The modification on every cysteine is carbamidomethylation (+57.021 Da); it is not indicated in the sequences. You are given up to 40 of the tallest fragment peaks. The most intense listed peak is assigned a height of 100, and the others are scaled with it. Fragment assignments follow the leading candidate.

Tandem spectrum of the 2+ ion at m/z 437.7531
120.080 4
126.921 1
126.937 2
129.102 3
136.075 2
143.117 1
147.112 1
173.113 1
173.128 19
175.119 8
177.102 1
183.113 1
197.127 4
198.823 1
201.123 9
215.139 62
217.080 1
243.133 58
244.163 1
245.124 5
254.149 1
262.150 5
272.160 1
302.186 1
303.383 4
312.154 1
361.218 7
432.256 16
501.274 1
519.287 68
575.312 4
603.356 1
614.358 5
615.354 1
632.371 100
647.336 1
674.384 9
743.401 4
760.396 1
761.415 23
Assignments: y1 at 175.119, y2 at 262.150, y3 at 361.218, y4 at 432.256, y5 at 519.287, y6 at 632.371, y7 at 761.415, b2 at 243.133, y2-NH3 at 245.124, y5-H2O at 501.274, y6-H2O at 614.358, y7-H2O at 743.401, a2 at 215.139, int IS-CO at 173.128, int IS-H2O at 183.113, int IS at 201.123, int ISA-H2O at 254.149, int ISA at 272.160
Interpretation: LEISAVSR (secure)
Mods: none
Formula: C37H67N11O13
Mass error: -0.4 ppm
Backbone bonds with an ion: 7 of 7
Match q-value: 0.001
Order taken from the database: none

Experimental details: The protease here was trypsin. Dissociation method: HCD.